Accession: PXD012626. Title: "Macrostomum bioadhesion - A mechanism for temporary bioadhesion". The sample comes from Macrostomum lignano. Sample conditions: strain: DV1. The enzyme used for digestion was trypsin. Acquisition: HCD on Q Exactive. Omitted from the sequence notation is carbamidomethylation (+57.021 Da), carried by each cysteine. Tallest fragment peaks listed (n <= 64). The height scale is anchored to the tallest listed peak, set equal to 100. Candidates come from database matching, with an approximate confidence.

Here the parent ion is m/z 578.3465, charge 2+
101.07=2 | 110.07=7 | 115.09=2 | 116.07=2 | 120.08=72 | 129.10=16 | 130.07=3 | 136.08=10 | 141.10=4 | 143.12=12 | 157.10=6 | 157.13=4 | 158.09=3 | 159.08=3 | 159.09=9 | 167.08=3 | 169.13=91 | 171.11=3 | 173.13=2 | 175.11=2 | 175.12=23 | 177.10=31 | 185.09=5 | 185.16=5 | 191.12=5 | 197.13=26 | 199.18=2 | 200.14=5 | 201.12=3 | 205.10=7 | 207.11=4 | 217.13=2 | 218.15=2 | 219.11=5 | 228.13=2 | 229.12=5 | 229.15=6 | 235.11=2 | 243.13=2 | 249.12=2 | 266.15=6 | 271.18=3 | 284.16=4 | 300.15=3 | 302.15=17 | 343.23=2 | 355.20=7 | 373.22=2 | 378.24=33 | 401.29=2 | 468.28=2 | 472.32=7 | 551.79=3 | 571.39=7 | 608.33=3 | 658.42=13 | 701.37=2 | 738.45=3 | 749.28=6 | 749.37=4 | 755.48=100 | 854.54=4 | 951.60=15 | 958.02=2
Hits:
1) GFPVPSVALLR (0.99)
Modified residues: none | Precursor error: -2.4 ppm | Bonds covered: 8 of 10 | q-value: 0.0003 | Measured neutral mass: 1154.678 Da | Stretches of unproven order: G1-F2
Peak annotations: 120.08: immonium F, 143.12: internal-VA-CO, 157.10: internal-PS-CO, 158.09: y1-NH3, 167.08: internal-PS-H2O, 169.13: internal-PV-CO, 171.11: internal-VA, 175.12: y1, 177.10: a2, 185.09: internal-PS, 197.13: internal-PV, 205.10: b2, 266.15: internal-VPS-H2O, 271.18: y2-NH3, 284.16: internal-VPS, 302.15: b3, 355.20: internal-PSVA, 378.24: y7^2+, 401.29: y3, 468.28: internal-PSVAL, 472.32: y4, 571.39: y5, 658.42: y6, 738.45: y7-NH3, 755.48: y7, 854.54: y8, 951.60: y9